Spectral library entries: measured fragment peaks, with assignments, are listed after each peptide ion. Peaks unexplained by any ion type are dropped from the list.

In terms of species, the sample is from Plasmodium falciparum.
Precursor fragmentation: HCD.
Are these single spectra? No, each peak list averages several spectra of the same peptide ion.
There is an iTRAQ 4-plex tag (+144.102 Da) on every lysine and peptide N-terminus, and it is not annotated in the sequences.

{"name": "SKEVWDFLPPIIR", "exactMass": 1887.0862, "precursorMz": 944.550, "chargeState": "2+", "mz_values": [595.393,855.545,1033.557,633.383,714.437,175.119,732.452,1156.651,578.366,970.571,935.549,1293.709,145.108,1180.627,1255.721,708.477,590.818,605.386,918.533,308.198,704.456,517.281,498.341,647.359,1384.762,421.283,183.149,504.341,829.487,476.344,288.203,1152.632,211.144,828.984,890.537,486.327,402.246,232.142], "intensity_values": [100,85,64,61,54,53,41,39,37,33,30,29,28,24,21,17,15,14,14,14,13,13,13,12,12,11,10,10,10,9,9,8,8,8,8,7,6,5], "assignment": ["y5","y7","b6","b3","b4-H2O","y1","b4","y9","y5-NH3","y8","precursor-H2O(2+)","b8","intact tag","b7","y10","y6","b7(2+)","a3","b5","int. LPP","a4","b6(2+)","y4","b8(2+)","y11","int. LPPI","int. LP-CO","b2","y12(2+) 13C","a2","y2","a7","int. LP","y12(2+)","a5","b2-H2O","int. KE","b1"]}
Probability: 0.99

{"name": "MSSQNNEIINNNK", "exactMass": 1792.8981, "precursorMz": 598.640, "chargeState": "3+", "mz_values": [291.216,633.348,746.433,935.407,405.260,519.304,145.109,692.320,578.276,616.321,806.363,229.094,729.408,102.055,450.216,859.518,388.234,226.083,244.094,560.265,502.277,432.206,228.136,918.379,1048.492,276.152,363.185,907.411,550.281,789.337,216.099,200.140], "intensity_values": [100,81,70,68,59,46,43,41,37,36,33,26,26,25,19,18,17,17,16,16,15,14,13,13,12,12,12,11,9,9,9,8], "assignment": ["y1","y4","y5","b7","y2","y3","intact tag","b5","b4","y4-NH3","b6","int. NN","y5-NH3","Imm-E","b3","y6","y2-NH3","int. NE-H2O","int. NE","b4-H2O","y3-NH3","b3-H2O","int. IN","b7-NH3","b8","b1","b2","a7","a4","b6-NH3","int. SQ","int. IN-CO"]}
Probability: 0.99

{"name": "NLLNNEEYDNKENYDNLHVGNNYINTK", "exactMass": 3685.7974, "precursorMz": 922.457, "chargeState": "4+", "mz_values": [110.072,291.217,259.154,506.309,145.110,392.266,136.077,485.324,619.395,599.368,229.094,200.141,209.141,1136.034,228.136,344.244,1166.639,457.329,237.136,713.413,489.282,1050.545,782.460,244.094,842.456,216.099,231.159,971.502,226.084,1079.010,630.334,1127.522,516.294,172.073,230.079,896.507,652.353,631.326,449.182,488.299], "intensity_values": [100,61,43,43,38,31,27,23,19,15,12,12,12,11,10,9,9,9,8,8,7,7,7,7,7,6,6,6,6,6,6,5,5,5,5,5,5,5,5,5], "assignment": ["Imm-H","y1","b1","y3","intact tag","y2","Imm-Y","b3","y4","b4","int. NN","int. LN-CO","int. HV-CO","b16(2+)","int. LN","a2","y9","a3","int. HV","b5","y3-NH3","y8-NH3","y5","int. NE","b6","int. NT","a1","b7","int. NE-H2O","b15(2+)","int. NKEN","b16-NH3(2+)","int. NKE","int. GN","int. DN","y6","y10(2+)","int. DNKE","int. GNNY","y3-H2O"]}
Probability: 0.99